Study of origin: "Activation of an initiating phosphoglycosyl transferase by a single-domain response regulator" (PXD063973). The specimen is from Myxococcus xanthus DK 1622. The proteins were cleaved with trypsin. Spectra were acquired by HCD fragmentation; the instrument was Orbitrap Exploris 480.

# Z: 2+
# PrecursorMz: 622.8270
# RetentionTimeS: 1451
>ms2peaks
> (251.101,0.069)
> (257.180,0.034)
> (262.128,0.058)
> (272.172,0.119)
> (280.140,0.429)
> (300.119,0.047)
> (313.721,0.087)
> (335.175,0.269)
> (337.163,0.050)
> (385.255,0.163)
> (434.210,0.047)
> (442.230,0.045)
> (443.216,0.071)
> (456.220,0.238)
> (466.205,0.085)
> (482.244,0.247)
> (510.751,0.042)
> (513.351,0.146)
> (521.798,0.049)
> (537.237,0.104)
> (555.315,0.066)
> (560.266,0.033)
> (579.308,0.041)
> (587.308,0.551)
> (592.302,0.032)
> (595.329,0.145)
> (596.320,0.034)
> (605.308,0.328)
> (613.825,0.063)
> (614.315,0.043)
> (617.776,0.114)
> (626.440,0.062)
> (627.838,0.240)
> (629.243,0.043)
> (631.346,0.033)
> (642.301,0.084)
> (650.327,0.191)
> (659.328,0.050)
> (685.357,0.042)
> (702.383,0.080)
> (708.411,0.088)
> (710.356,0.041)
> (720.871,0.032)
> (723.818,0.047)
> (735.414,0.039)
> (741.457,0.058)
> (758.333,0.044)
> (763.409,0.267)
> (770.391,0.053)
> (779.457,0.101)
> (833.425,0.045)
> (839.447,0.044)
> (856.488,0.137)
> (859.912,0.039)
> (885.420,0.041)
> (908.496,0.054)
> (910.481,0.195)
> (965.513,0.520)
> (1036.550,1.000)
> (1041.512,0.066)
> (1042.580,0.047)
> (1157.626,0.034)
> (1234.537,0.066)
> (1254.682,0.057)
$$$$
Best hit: AHAGEALLFMGK, firm
Formula: C56H89N15O15S
Precursor mass error: +0.9 ppm
Bonds covered: 10 of 11
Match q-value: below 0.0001
Protein match: TPR domain protein (MXAN_2435, Q1D9L8)
Protein's organism: Myxococcus xanthus
Observed mass: 1243.639 Da
Peaks accounted for: y3 (335.175); y4 (482.244); y5 (595.329); y6 (708.411); y8 (908.496); y9 (965.513); y10 (1036.550); y11++ (587.308); b3 (280.140); b4 (337.163); b5 (466.205); b6 (537.237); b7 (650.327); b8 (763.409); b9 (910.481); b10 (1041.512); b3-H2O (262.128); a8 (735.414); prec-H2O++ (613.825); prec-NH3++ (614.315)
Another precursor seems to contribute: RPSDWKDYADPDSVDDIKLPR (4+, m/z 622.81): y2 (272.172); y3 (385.255); b4 (456.220); y4 (513.351); y5 (626.440); b5 (642.301); y6 (741.457); b6 (770.391); y7 (856.488); b7 (885.420)